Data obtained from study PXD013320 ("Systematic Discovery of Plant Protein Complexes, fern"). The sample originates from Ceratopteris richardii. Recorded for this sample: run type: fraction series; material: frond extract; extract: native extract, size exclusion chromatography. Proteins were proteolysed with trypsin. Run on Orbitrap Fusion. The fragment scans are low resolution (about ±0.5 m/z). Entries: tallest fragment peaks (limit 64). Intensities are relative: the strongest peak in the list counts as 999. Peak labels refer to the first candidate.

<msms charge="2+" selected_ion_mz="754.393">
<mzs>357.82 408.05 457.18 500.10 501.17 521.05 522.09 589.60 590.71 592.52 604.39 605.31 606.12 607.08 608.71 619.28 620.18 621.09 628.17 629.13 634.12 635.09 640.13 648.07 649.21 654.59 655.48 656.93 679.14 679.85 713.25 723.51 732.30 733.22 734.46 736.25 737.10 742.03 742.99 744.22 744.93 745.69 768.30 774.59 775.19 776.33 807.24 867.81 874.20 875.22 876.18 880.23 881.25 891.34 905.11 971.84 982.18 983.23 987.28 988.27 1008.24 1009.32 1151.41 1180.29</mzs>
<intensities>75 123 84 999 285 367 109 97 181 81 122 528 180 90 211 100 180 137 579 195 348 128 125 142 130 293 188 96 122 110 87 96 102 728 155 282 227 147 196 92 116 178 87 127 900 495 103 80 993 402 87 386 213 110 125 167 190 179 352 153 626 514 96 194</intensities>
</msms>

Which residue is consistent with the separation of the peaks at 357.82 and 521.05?
The spacing comes out at 163.23. That corresponds to tyrosine (Y), residue mass 163.06.

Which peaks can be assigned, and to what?
* 357.82 = b3+
* 500.10 = y4+
* 501.17 = y4+ iso1
* 521.05 = b4+
* 522.09 = b4+ iso1
* 628.17 = y5+
* 629.13 = y5+ iso1
* 634.12 = b5+
* 635.09 = b5+ iso1
* 640.13 = y10++
* 733.22 = b6+
* 775.19 = y6+
* 776.33 = y6+ iso1
* 874.20 = y7+
* 875.22 = y7+ iso1
* 880.23 = b7+
* 881.25 = b7+ iso1
* 987.28 = y8+
* 988.27 = y8+ iso1
* 1008.24 = b8+
* 1009.32 = b8+ iso1

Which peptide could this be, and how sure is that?
1) IDEYIVFQPLDR (0.99)